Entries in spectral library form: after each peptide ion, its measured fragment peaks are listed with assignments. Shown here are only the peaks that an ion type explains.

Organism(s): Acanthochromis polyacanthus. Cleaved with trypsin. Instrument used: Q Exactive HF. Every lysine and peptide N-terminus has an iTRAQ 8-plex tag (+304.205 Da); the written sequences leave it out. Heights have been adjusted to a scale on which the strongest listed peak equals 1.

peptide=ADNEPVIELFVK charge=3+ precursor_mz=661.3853
102.06/0.179 = immonium E
305.21/0.239 = whole tag
376.25/0.123 = b1
451.31/1.000 = y1
491.27/0.129 = b2
550.38/0.397 = y2
605.32/0.082 = b3
689.41/0.090 = y9(2+)
697.45/0.240 = y3
734.36/0.608 = b4
810.53/0.073 = y4
831.41/0.044 = b5
902.49/0.042 = a6
930.48/0.518 = b6
1043.56/0.107 = b7
1172.61/0.151 = b8
How sure: 99%

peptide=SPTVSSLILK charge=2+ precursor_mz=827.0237
305.21/0.251 = whole tag
364.25/0.074 = a1
392.24/1.000 = b1
451.32/0.625 = y1
564.40/0.293 = y2
590.35/0.073 = b3
677.49/0.127 = y3
689.41/0.091 = b4
776.45/0.033 = b5
790.57/0.033 = y4
863.47/0.029 = b6
877.61/0.030 = y5
958.56/0.038 = b7-18
964.63/0.074 = y6
976.56/0.086 = b7
1089.65/0.114 = b8
1202.74/0.095 = b9
1261.82/0.246 = y9
How sure: 99%